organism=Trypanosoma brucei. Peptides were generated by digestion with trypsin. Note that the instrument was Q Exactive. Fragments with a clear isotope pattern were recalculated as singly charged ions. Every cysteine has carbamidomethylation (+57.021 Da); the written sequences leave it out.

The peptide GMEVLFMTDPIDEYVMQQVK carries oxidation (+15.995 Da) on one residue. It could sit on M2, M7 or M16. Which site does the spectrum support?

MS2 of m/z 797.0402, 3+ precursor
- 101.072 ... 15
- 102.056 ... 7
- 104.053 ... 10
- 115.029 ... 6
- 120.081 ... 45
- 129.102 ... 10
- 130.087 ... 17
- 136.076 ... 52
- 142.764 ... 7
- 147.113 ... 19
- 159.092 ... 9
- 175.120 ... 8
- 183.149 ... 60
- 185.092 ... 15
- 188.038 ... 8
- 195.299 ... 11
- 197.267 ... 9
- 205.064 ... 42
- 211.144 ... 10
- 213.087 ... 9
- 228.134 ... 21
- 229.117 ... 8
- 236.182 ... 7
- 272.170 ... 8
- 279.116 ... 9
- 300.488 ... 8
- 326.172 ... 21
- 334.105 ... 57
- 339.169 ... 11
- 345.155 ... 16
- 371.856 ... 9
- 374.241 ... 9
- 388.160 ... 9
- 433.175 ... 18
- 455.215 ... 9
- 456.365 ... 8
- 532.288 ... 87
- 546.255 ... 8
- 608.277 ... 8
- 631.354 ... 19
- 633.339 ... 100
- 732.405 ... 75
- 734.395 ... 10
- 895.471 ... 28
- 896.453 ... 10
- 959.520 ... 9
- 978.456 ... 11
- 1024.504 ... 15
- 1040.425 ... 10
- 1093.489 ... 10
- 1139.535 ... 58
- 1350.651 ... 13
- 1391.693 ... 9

M2 is the modified position, so the peptide reads GM(ox)EVLFMTDPIDEYVMQQVK. b2 at 205.064, b3 at 334.105 and b4 at 433.175 will fit M2 but will not fit M7. Ion evidence (y5 at 633.339, y6 at 732.405 and y9 at 1139.535) fits M2, not M16.

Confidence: 0.99
Peak identities:
147.113 → y1 +K
374.241 → y3 +QV
633.339 → y5 +MQ
732.405 → y6 +V
895.471 → y7 +Y
1024.504 → y8 +E
1139.535 → y9 +D
205.064 → b2 +GM(ox)
334.105 → b3 +E
433.175 → b4 +V
546.255 → b5 +L
129.102 → y1-18
130.087 → y1-17
183.149 → internal PI-28
185.092 → internal DP-28
211.144 → internal PI
213.087 → internal DP
228.134 → internal QV
229.117 → internal EV
279.116 → internal FM
326.172 → internal DPI
455.215 → internal PIDE
101.072 → imm. Q
102.056 → imm. E
104.053 → imm. M
120.081 → imm. F
136.076 → imm. Y